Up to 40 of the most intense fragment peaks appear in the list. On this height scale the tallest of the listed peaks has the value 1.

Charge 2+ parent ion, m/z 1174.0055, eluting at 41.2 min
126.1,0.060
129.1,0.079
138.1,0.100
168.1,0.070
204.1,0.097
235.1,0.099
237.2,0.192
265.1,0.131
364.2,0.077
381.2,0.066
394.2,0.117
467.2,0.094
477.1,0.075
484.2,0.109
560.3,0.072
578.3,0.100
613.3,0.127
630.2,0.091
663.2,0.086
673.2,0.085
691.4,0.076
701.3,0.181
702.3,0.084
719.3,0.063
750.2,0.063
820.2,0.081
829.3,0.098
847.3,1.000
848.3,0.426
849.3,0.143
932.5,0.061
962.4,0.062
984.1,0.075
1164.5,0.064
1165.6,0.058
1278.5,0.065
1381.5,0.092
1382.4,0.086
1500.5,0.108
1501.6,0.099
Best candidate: TYETTLEKCCAAADPHECYAK (confidence 0.99)
Modified residues: none
Chemical formula: C99H151N25O35S3
Calculated monoisotopic mass: 2345.9967 Da
Error: -0.1 ppm
Bond coverage: 10 of 20
From protein: Albumin (ALB, P02768)
Measured neutral mass: 2345.996 Da
Residues whose order the peaks leave open: T1-Y2, T4-K8, C10-A13, Y19-K21
Peak identities: 381.2 -> y3, 484.2 -> y4, 613.3 -> y5, 750.2 -> y6, 847.3 -> y7, 962.4 -> y8, 1278.5 -> y12, 1381.5 -> y13, 265.1 -> b2, 394.2 -> b3, 1500.5 -> b14, 932.5 -> b17++, 984.1 -> b18++, 129.1 -> y1-H2O, 364.2 -> y3-NH3, 829.3 -> y7-H2O, 477.1 -> b4-H2O, 237.2 -> a2, 467.2 -> a4 or y4-NH3, 578.3 -> b5-H2O or b10-NH3++, 820.2 -> b7-H2O or y15++, 848.3 -> y7 13C, 1382.4 -> y13 13C, 1501.6 -> b14 13C

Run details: The biological source of the sample is Homo sapiens. The study asks whether pregnancy-related proteins in cerebrospinal fluid are associated with preeclampsia. CSF collected at spinal anesthesia from preeclamptic women, normotensive pregnant women and non-pregnant women was compared by label-free proteomics. Peptides were generated by digestion with trypsin. The peptide ions were fragmented by HCD; the mass spectrometer was Orbitrap Fusion Lumos. Fragment masses are of low resolution, good to about 0.5 m/z.